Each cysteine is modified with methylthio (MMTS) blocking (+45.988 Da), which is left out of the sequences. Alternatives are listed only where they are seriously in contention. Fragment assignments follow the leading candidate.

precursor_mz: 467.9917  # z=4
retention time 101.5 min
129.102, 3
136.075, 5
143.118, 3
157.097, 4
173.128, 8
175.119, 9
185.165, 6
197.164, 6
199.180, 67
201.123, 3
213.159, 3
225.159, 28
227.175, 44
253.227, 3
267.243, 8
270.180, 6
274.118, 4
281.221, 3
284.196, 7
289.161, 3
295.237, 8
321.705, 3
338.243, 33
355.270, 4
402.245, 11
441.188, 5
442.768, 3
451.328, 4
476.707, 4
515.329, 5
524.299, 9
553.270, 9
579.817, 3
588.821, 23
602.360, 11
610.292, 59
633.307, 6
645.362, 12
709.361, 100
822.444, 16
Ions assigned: {"175.119": "y1", "289.161": "y2", "402.245": "y3", "515.329": "y4", "602.360": "y5", "441.188": "b8-18^2+", "476.707": "b9-18^2+"}
Best match: THFHSAMSAPSLSLLNR 90%
Mods: none
Theoretical neutral mass: 1867.9363 Da
Precursor mass error: +0.7 ppm
Share of listed intensity explained: 9%
Bonds covered: 5 of 16
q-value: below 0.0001

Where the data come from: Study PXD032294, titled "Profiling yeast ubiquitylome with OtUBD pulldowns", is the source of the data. This one is from Saccharomyces cerevisiae. Sample details: material: whole cell lysate, affinity pulldown eluate; medium: YPD; time: mid-exponential phase. Digested with trypsin. The experiment used Q Exactive as its mass spectrometer.